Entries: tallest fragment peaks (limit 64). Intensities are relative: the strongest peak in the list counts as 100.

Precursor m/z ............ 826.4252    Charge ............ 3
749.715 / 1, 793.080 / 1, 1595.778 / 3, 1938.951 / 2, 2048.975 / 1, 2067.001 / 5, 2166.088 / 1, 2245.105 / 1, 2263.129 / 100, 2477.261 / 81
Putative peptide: no confident match

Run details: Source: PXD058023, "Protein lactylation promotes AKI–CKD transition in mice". The sample under study is from Mus musculus. Experimental condition: material: kidney. The sample was digested using trypsin. Mass spectrometer used: timsTOF Pro. Multiply charged fragments may be listed at their singly charged m/z, since the data were charge-deconvoluted.